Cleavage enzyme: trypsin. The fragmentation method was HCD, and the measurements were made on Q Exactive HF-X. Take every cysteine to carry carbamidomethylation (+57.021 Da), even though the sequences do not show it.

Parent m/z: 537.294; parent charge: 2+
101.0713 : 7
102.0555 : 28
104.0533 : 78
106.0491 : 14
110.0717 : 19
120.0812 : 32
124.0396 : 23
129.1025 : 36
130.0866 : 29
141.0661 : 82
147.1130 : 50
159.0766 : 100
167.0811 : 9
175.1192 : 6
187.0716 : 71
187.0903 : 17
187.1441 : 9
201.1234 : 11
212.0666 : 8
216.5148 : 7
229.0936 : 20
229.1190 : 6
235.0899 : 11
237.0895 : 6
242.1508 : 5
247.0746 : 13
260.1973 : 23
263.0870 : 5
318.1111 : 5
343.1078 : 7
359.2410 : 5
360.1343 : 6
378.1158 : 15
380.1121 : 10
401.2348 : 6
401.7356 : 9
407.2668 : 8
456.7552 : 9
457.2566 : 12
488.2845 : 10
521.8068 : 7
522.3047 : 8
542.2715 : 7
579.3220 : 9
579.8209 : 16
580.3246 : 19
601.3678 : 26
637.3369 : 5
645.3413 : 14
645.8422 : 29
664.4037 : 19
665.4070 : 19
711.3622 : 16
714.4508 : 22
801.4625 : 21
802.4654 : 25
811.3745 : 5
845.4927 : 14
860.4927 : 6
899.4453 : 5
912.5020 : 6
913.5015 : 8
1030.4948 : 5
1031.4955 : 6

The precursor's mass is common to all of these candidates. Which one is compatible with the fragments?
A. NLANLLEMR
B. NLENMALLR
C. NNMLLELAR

(C)

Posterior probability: 99%
Peak assignments: 102.0555: Imm-E, 104.0533: Imm-M, 175.1192: y1, 212.0666: b2-NH3, 229.0936: b2, 343.1078: b3-NH3, 359.2410: y3, 360.1343: b3, 488.2845: y4, 601.3678: y5, 714.4508: y6, 845.4927: y7